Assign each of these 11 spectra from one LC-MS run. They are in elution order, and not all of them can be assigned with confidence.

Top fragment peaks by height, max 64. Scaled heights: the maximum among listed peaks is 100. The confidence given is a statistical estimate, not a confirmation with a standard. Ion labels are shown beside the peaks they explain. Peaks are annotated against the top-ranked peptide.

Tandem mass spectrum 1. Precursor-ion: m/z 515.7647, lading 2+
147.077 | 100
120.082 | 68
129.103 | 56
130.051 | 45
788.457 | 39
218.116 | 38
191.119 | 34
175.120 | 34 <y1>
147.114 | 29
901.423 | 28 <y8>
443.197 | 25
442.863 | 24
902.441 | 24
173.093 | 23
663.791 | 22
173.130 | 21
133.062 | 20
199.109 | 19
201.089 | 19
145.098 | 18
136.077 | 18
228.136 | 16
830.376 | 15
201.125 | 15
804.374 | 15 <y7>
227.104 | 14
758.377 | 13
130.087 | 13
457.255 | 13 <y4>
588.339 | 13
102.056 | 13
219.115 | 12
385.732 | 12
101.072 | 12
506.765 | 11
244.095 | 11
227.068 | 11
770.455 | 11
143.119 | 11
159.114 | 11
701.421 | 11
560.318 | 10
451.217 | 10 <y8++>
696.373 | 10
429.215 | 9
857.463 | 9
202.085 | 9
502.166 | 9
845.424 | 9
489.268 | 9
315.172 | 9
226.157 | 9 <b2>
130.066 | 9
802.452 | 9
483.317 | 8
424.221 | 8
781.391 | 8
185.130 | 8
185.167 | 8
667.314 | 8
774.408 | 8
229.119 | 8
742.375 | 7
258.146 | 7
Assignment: KPTMDAPNR at M+1, probability 0.65; else other, probability 0.35
Measured neutral mass: 1029.515 Da (M+1 peak)

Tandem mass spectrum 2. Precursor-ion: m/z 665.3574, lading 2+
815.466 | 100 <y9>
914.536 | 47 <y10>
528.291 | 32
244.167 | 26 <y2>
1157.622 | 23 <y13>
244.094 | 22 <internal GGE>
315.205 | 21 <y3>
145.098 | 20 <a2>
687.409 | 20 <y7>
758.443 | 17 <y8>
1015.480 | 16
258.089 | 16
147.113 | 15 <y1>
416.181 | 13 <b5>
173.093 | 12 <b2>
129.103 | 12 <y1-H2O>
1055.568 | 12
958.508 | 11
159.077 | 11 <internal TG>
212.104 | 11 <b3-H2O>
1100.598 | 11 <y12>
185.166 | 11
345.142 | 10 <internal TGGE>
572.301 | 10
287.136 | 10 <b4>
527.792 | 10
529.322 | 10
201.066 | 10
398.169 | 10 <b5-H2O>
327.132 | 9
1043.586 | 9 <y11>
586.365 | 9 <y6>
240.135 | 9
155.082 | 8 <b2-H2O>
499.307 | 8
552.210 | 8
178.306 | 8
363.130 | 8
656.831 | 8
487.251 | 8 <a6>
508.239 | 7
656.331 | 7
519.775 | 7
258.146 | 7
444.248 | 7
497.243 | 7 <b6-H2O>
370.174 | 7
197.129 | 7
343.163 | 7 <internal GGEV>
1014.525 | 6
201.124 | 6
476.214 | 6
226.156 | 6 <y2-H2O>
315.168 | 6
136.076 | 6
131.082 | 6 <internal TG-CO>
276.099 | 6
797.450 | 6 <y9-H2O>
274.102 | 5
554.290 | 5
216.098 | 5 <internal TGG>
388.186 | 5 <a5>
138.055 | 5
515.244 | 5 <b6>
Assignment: ATGGEVGATSALAPK, probability 0.85; else other, probability 0.15
Measured neutral mass: 1328.700 Da

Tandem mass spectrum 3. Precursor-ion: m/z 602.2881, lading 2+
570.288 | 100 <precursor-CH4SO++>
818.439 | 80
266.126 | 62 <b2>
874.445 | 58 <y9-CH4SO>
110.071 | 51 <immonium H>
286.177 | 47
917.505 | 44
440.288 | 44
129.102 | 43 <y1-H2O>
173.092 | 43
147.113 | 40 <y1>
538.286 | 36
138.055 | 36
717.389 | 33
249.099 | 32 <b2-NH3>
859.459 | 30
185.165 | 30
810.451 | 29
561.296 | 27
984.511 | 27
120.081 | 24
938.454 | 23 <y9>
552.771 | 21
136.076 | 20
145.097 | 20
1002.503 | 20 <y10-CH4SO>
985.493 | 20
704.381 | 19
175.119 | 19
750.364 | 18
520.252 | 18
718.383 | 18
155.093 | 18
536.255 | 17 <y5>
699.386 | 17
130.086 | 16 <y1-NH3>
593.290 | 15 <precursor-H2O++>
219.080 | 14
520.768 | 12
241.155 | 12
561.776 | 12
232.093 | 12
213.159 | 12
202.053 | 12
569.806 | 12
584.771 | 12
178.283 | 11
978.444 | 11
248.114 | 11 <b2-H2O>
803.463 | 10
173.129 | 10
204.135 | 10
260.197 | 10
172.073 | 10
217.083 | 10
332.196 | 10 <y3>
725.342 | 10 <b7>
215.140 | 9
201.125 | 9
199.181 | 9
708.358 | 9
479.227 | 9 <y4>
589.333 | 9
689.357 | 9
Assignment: HQATMVGM(+15.99)GQK, probability 0.95
Measured neutral mass: 1202.562 Da

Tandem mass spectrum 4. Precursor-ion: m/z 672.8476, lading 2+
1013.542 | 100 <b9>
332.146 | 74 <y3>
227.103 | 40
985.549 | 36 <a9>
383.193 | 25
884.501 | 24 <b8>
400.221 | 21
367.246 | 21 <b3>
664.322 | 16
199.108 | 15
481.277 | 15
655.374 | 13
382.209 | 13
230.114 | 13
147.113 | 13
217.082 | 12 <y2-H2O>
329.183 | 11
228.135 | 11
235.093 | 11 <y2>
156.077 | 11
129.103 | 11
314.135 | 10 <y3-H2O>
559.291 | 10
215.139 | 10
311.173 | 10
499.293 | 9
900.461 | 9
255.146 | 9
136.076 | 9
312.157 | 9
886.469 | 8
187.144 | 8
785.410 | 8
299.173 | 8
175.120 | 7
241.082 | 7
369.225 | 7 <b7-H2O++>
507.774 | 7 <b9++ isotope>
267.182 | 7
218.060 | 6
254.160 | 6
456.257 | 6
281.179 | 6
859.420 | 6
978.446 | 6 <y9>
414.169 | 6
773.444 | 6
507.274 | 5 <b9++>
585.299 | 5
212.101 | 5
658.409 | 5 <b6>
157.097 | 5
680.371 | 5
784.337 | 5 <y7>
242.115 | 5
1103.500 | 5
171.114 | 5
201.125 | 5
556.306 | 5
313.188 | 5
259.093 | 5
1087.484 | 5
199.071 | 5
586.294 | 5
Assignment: LPRPPPPEEPES, probability 0.99
Measured neutral mass: 1343.681 Da

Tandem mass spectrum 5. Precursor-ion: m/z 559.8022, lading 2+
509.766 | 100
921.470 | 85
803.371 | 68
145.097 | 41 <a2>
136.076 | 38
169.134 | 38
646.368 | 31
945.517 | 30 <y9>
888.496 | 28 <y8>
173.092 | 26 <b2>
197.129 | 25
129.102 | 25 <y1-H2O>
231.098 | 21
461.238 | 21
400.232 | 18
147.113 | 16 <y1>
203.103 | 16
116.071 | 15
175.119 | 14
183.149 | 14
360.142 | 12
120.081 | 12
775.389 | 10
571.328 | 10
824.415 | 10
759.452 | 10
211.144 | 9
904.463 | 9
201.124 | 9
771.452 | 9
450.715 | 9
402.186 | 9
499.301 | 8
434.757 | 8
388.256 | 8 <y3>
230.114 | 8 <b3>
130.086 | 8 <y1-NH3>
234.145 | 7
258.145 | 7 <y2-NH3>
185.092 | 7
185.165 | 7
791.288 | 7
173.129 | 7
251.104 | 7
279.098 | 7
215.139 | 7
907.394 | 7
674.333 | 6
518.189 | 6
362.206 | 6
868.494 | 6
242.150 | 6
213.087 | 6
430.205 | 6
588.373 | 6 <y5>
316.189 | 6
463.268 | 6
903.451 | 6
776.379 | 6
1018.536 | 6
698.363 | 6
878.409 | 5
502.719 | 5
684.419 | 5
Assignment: TAGGGWTVIQK at M+1, probability 0.45; else TAGGGWTVLQK at M+1, probability 0.45
Mass alone cannot separate the I and L versions.
Measured neutral mass: 1117.590 Da (M+1 peak)

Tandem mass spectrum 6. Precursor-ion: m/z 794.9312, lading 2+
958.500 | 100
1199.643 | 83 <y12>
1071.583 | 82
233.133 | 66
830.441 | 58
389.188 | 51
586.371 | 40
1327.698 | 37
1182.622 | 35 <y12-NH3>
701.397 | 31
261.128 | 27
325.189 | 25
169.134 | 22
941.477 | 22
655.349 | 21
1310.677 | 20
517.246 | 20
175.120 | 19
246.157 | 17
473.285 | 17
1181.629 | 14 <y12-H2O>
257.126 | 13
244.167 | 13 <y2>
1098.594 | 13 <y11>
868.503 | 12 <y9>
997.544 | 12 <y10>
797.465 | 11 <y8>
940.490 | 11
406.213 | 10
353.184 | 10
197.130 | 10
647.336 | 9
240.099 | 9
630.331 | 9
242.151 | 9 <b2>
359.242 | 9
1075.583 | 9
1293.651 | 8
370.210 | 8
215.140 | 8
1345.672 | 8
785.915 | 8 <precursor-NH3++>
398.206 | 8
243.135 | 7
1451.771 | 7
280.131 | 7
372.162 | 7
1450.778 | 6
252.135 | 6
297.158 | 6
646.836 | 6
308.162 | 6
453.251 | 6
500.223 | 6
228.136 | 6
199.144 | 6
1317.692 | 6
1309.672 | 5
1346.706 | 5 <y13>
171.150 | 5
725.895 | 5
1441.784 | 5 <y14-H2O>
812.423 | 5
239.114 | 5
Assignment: QLFTTEAGSRPGVPK at M+1, probability 0.85; else Q(+0.98)LFTTEAGSRPGVPK, probability 0.10
Either deamidation, or the instrument picked a heavier isotope.
Measured neutral mass: 1587.848 Da (M+1 peak)

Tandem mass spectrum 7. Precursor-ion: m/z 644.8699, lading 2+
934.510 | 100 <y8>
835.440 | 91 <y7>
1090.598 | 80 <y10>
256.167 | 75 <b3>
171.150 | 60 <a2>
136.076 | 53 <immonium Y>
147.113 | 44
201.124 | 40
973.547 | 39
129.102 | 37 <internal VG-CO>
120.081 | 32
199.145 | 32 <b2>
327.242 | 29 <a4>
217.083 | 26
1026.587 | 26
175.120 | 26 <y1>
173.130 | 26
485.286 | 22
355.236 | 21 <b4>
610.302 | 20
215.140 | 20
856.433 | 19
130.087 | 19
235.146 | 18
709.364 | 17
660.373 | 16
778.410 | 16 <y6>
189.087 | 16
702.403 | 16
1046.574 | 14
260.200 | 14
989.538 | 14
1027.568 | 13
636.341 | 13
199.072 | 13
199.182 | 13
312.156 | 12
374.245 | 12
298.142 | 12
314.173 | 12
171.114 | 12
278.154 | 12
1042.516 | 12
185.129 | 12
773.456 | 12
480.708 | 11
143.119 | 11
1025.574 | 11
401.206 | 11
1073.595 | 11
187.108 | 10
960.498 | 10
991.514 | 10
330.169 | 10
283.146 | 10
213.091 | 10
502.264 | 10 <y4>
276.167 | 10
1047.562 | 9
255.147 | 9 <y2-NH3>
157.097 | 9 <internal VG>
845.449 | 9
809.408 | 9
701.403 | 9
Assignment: VVGVVGYIETPR, probability 0.99
Measured neutral mass: 1287.725 Da

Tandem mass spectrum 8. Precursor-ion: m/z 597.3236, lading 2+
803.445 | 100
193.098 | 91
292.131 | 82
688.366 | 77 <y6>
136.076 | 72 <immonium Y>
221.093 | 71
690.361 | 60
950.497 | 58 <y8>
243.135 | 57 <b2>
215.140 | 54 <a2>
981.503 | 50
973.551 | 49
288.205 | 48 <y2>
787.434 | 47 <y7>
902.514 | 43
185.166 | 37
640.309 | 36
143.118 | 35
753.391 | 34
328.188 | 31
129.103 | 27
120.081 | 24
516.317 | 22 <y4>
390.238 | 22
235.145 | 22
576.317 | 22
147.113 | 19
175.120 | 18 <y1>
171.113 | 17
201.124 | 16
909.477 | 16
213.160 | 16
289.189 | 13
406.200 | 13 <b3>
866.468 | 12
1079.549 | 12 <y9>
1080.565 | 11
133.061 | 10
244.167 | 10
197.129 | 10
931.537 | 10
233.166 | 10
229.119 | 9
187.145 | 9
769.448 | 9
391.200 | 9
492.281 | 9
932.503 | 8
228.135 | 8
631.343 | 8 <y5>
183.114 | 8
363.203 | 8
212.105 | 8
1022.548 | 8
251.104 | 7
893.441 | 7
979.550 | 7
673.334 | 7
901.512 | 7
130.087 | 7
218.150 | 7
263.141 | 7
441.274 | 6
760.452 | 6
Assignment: LEYVGDLDLR at M+1, probability 0.99
Measured neutral mass: 1192.633 Da (M+1 peak)

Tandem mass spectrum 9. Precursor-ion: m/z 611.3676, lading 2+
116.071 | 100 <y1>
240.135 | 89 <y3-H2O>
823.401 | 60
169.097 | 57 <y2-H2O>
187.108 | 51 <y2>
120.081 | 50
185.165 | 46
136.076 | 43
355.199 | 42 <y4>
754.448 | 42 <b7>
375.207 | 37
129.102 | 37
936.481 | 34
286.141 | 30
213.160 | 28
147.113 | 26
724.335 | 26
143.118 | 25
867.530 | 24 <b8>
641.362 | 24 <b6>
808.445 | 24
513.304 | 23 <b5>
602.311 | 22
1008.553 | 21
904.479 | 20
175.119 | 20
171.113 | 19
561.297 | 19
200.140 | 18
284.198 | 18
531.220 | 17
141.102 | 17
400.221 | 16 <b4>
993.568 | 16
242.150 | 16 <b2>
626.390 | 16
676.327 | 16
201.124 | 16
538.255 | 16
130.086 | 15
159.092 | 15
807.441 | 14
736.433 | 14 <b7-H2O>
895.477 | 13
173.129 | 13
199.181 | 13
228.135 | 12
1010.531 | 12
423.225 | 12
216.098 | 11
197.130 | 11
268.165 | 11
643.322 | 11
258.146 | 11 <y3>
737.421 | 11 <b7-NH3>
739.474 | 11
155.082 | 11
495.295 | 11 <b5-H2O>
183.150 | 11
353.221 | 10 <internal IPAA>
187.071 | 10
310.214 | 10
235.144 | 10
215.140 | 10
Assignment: LQTGLQLIPAAP, probability 0.99
Measured neutral mass: 1220.721 Da

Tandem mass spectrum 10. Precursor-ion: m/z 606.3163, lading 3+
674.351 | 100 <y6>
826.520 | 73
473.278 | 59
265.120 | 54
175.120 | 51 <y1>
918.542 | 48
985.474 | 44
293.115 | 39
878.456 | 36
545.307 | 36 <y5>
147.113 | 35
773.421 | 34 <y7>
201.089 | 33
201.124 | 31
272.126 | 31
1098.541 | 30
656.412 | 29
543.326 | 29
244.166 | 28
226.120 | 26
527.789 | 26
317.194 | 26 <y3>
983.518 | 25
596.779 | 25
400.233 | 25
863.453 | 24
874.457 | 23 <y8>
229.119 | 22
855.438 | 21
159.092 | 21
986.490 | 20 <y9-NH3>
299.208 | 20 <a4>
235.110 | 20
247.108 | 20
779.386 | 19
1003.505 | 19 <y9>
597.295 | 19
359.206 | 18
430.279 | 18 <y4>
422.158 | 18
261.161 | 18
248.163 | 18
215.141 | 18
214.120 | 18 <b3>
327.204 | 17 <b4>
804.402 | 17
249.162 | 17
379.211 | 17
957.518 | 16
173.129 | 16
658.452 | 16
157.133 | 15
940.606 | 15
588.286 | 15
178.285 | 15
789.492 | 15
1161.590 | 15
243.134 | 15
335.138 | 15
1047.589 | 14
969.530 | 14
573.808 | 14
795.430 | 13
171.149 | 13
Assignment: GVGIISDGNETVEDIAAR at M+1, probability 0.95
Measured neutral mass: 1815.927 Da (M+1 peak)

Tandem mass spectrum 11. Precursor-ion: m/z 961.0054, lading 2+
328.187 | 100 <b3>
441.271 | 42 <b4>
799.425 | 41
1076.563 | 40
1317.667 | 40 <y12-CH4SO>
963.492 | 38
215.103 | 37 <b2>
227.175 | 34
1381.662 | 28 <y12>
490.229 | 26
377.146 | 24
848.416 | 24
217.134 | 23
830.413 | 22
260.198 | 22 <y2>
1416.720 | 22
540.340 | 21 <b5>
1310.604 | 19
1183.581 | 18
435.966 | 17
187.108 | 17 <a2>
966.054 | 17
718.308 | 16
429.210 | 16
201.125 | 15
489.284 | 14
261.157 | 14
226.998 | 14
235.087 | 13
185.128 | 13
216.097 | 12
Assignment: DVILVAQGEM(+15.99)ALEEFLK, probability 0.75; else DVLLVAQGEM(+15.99)ALEEFLK, probability 0.10
Mass alone cannot separate the I and L versions.
Measured neutral mass: 1919.996 Da

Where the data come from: Proteins were cut into peptides with trypsin. Acquired on Orbitrap Fusion Lumos.